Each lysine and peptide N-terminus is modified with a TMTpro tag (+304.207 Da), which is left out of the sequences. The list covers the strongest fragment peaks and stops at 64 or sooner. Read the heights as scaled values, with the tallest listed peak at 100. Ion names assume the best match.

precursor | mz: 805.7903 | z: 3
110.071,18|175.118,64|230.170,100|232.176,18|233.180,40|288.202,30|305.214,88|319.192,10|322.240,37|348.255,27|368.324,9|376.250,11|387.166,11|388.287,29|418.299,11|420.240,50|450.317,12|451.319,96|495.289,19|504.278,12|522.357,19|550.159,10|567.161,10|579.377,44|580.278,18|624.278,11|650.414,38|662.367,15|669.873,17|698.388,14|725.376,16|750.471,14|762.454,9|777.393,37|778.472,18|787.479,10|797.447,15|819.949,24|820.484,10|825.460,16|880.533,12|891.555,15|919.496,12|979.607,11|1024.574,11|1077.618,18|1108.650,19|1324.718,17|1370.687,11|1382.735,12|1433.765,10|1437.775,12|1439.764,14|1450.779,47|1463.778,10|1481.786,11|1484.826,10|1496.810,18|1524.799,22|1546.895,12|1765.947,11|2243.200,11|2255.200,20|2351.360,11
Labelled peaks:
451.32 y1 +K
522.36 y2 +A
579.38 y3 +G
650.41 y4 +A
778.47 y5 +Q
891.56 y6 +I
1077.62 y8 +GE
420.24 b1 +D
662.37 b3 +LE
777.39 b4 +D
669.87 b6^2 +KE
698.39 b7^2 +G
1524.80 b8 +E
1765.95 b10 +IQ
1496.81 a8
305.21 cleaved tag
Likeliest peptide: DLEDKEGEIQAGAK
Posterior probability: 0.99
Molecular formula: C86[13C]21H178N20[15N]6O35 | Monoisotopic mass: 2414.3475 Da | Cleavages seen: 11 of 13 | Protein: Cytoplasmic dynein 1 intermediate chain 2 (Dync1i2, O88487) | Protein positions: 225-238 | Species: Mus musculus | Observed mass: 2414.349 Da | Order not shown by the fragments: L2-E3, K5-E6

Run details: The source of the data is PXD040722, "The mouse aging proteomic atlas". Sample from Mus musculus. Sample conditions: strain: C57BL/6J; genotype: wild type; mixed in run: ages 6, 15, 24 and 30 months. Digested with trypsin. Instrument | Orbitrap Fusion Lumos.